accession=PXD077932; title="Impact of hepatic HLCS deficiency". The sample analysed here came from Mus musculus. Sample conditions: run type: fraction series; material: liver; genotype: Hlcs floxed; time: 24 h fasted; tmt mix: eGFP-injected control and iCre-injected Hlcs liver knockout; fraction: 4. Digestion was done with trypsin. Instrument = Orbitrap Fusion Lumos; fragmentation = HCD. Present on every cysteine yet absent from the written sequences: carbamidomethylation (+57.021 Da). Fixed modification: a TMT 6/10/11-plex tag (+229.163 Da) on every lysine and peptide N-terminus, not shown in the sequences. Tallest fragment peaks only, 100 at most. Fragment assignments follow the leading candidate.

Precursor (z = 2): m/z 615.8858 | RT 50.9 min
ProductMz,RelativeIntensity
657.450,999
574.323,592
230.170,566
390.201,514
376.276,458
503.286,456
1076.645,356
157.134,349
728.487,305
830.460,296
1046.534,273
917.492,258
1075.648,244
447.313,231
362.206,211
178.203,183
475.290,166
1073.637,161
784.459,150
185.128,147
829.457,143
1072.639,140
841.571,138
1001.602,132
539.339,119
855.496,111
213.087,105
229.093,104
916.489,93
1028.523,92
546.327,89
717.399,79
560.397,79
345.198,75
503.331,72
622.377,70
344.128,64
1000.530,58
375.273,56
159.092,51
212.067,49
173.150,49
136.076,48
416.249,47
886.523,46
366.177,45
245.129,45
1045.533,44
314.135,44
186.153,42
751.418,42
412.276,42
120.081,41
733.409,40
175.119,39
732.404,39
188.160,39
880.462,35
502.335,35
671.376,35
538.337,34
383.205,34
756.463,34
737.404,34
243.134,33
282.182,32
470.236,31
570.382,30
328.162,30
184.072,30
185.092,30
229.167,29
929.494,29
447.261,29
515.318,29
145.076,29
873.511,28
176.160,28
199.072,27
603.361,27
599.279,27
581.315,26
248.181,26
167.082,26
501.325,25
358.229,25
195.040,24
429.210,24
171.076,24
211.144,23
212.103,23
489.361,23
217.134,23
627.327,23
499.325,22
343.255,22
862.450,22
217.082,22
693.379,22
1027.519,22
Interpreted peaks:
157.134  int LA-CO
185.128  int LA
211.144  int PL
230.170  tag ion
282.182  int LAP
362.206  a1
376.276  y1
390.201  b1
447.313  y2
475.290  a2
503.286  b2
546.327  a3
560.397  y3
574.323  b3
657.450  y4
671.376  b4
728.487  y5
756.463  a5
784.459  b5
841.571  y6
855.496  b6
Proposed peptides: {"CLAPLAK": "high, 99%"}
Mods: only the fixed ones; Chemical formula: C50[13C]8H101N11[15N]2O13S; Precursor mass error: -0.1 ppm; Cleavage: one end was not made by the enzyme